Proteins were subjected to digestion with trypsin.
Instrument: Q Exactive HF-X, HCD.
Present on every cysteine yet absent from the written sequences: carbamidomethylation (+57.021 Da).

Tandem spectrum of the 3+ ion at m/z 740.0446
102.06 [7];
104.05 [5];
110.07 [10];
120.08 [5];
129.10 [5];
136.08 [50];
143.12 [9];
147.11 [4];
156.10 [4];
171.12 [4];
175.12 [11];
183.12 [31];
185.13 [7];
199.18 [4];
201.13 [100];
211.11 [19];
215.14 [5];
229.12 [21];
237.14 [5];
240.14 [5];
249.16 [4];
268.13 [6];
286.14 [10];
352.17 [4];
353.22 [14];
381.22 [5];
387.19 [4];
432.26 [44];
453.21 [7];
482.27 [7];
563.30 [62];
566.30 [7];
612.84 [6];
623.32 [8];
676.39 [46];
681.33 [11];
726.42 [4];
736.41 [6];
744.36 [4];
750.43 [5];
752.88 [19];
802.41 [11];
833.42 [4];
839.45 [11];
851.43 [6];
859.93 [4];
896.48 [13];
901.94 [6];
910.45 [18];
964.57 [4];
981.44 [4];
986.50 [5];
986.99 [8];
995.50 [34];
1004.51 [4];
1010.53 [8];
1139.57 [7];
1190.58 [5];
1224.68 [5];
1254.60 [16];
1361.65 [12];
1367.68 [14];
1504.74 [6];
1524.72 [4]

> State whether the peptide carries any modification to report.
No, none to report.

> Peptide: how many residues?
Residues: 20.

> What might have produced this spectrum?
- EVGLTDVHLDENGYLMGTVR | 99%

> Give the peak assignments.
ion	m/z
a1	102.06
imm(M)	104.05
imm(H)	110.07
imm(Y)	136.08
GL-CO internal	143.12
GL internal	171.12
y1	175.12
a2	201.13
b2-H2O	211.11
LT internal	215.14
b2	229.12
VH internal	237.14
b3-H2O	268.13
b3	286.14
DVH internal	352.17
b4-H2O	381.22
GLTD internal	387.19
y4	432.26
TDVH internal	453.21
b5-H2O	482.27
y5	563.30
y6	676.39
b13-H2O++	681.33
y13-NH3++	744.36
y13++	752.88
y14++	802.41
b8-H2O	833.42
y7	839.45
y15++	859.93
y8	896.48
y16-NH3++	901.94
y16++	910.45
y18-H2O++	986.50
y18-NH3++	986.99
y18++	995.50
y9	1010.53
y10	1139.57
b11-H2O	1190.58
y11	1254.60
b13-H2O	1361.65
y12	1367.68
y13	1504.74
b14-H2O	1524.72

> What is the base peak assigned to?
m/z 201.13 = a2; the first 2 residues (EV), charge 1+, minus CO.

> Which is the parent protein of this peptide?
Peptidase T (pepT, A0A1D2LGF3, Brochothrix thermosphacta), residues 45 to 64.